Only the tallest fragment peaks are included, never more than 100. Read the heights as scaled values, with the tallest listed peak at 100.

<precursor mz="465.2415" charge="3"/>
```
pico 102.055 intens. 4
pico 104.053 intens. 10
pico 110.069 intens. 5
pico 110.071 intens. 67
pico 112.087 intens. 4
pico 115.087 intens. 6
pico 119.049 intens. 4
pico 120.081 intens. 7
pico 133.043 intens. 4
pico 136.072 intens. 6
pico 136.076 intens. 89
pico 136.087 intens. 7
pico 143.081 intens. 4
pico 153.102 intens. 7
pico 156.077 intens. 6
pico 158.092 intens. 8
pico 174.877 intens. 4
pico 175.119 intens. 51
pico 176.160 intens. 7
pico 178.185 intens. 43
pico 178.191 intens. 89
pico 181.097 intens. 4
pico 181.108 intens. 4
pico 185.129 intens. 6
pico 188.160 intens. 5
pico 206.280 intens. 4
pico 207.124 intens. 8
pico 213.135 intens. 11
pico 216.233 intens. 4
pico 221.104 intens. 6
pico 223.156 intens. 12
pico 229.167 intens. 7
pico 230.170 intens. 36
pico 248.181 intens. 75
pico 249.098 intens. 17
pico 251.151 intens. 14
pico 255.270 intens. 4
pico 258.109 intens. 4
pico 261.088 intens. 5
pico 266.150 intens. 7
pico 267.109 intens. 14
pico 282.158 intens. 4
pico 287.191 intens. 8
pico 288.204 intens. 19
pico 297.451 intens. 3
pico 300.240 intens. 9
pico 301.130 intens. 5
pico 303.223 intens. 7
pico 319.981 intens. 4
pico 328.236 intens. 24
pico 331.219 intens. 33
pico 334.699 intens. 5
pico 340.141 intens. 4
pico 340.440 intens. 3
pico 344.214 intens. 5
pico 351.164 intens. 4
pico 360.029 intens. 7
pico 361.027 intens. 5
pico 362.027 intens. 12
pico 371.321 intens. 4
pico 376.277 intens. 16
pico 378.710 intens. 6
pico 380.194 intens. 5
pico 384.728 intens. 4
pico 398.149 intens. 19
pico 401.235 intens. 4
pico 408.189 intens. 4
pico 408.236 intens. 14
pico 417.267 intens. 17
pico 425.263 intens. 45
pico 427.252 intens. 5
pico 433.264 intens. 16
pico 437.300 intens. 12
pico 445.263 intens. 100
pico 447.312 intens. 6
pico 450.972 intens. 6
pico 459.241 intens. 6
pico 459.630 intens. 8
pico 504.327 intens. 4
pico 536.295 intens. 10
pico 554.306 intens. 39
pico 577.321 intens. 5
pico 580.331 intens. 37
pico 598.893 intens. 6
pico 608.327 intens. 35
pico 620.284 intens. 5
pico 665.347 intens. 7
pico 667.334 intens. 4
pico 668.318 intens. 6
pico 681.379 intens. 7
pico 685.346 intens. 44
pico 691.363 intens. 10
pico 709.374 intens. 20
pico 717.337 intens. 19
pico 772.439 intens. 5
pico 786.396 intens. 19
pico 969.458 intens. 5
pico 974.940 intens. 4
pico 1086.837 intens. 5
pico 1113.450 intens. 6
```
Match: (+229.16)-TNYTMEHIR
Confidence: 99%
Molecular formula: C57[13C]4H97N16[15N]O18S
Monoisotopic mass: 1392.7023 Da
Intensity explained: 59%
Backbone bonds with an ion: 8 of 8
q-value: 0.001
Cleavage: one end was not made by the enzyme
Marked peaks: 102.055 = imm E, 104.053 = imm M, 110.071 = imm H, 112.087 = imm R-17, 136.076 = imm Y, 158.092 = y1-17, 175.119 = y1, 213.135 = y3^2, 223.156 = int. HI-28, 230.170 = cleaved tag, 249.098 = int. EH-18, 251.151 = int. HI, 267.109 = int. EH, 288.204 = y2, 303.223 = a1, 331.219 = b1, 380.194 = int. EHI, 398.149 = int. MEH, 408.236 = y3-17, 417.267 = a2, 425.263 = y3, 427.252 = b2-18, 445.263 = b2, 459.241 = precursor-18^3, 536.295 = y4-18, 554.306 = y4, 580.331 = a3, 608.327 = b3, 667.334 = y5-18, 668.318 = y5-17, 681.379 = a4, 685.346 = y5, 691.363 = b4-18, 709.374 = b4, 786.396 = y6, 969.458 = b6

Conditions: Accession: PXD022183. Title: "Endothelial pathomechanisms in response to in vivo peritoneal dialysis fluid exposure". The sample analysed here came from Homo sapiens. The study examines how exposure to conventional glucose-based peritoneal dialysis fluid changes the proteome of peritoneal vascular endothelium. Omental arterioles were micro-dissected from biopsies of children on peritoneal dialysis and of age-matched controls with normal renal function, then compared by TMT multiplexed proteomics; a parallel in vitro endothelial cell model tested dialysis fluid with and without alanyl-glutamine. Digestion protease: trypsin. Spectra were acquired by HCD fragmentation; the instrument was Q Exactive.